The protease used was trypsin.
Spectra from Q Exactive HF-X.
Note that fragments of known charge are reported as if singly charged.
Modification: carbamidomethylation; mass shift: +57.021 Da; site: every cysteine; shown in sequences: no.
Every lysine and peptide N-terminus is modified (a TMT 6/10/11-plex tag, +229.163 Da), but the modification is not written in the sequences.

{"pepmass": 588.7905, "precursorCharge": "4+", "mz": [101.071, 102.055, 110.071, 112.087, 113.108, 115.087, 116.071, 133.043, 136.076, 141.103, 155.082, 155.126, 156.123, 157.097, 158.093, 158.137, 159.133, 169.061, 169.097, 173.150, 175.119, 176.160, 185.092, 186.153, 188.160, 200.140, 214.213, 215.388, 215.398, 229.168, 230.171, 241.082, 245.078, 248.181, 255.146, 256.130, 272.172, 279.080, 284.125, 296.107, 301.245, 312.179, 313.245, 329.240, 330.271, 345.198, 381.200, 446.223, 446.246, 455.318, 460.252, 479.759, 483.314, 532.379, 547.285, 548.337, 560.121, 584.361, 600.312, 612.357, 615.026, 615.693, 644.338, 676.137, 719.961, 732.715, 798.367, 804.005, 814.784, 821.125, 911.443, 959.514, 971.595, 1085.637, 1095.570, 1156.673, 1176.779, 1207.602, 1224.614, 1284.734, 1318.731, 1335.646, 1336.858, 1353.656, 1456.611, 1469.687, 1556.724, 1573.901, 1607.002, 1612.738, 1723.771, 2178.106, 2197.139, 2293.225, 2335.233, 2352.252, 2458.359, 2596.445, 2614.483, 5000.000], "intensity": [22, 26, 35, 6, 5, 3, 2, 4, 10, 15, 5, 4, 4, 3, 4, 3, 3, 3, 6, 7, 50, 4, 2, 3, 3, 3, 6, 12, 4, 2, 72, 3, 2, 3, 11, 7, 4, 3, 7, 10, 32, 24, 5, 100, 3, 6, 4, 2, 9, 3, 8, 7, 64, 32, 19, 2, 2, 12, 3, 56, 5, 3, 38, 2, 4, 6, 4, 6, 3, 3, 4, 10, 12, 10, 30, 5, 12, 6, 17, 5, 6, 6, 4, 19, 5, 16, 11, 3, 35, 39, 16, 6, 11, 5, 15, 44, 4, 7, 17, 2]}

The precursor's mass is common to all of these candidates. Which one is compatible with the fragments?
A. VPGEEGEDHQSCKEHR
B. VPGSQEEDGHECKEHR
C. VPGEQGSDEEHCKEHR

Final answer: C, VPGEQGSDEEHCKEHR.

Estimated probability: 0.99
Annotation: 101.071 -> immonium Q; 102.055 -> immonium E; 110.071 -> immonium H; 112.087 -> immonium R-NH3; 133.043 -> immonium C(cam); 155.082 -> PG internal; 158.093 -> y1-NH3; 175.119 -> y1; 230.171 -> tag ion; 245.078 -> DE internal; 284.125 -> PGE internal; 301.245 -> a1; 312.179 -> y2; 329.240 -> b1; 455.318 -> a3; 479.759 -> y5^2; 483.314 -> b3; 584.361 -> a4; 612.357 -> b4; 1095.570 -> y6; 1224.614 -> y7; 1335.646 -> y8-H2O; 1353.656 -> y8; 1612.738 -> y11; 1723.771 -> y12-NH3